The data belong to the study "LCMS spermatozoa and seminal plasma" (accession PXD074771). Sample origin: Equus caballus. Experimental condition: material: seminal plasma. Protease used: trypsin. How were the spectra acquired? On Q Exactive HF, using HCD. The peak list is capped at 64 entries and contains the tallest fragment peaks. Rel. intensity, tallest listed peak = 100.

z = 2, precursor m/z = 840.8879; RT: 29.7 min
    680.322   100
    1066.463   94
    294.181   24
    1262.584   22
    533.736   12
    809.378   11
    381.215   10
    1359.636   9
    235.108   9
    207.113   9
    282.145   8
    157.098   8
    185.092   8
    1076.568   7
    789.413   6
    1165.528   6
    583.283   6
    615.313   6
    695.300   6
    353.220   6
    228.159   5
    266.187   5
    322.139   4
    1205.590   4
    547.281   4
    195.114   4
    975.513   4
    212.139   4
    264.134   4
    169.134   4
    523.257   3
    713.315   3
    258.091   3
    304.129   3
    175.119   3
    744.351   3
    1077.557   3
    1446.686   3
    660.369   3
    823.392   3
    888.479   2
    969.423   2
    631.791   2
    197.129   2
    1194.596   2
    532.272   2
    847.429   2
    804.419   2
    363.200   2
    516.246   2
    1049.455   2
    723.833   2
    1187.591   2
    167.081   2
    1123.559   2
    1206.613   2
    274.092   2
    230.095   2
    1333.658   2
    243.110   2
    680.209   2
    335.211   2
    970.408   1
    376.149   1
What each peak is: y1 at 175.12 | y5 at 583.28 | y7 at 809.38 | y9 at 1066.46 | y9²⁺ at 533.74 | y10 at 1165.53 | y11 at 1262.58 | y11²⁺ at 631.79 | y12 at 1359.64 | y12²⁺ at 680.32 | y13²⁺ at 723.83 | b2 at 235.11 | b3 at 322.14 | b5 at 516.25 | b6 at 615.31 | y6-NH3 at 695.30 | b3-H2O at 304.13 | a2 at 207.11 | internal SP-CO at 157.10 | internal SP-H2O at 167.08 | internal PV-CO at 169.13 | internal SP at 185.09 | internal PP at 195.11 | internal PV at 197.13 | internal PC[+57.0215]-CO at 230.10 | internal PC[+57.0215] at 258.09 | internal SPP-H2O at 264.13 | internal SPP at 282.15 | internal PPV at 294.18 | internal SPPV at 381.22
Peptide: AYSPPVPC[+57.0215]PEGSTYR
Confidence: secure, 99%
Mods: carbamidomethylation on C8 | Elemental formula: C74H109N19O24S | Calculated monoisotopic mass: 1679.7614 Da | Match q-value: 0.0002 | Organism: Equus caballus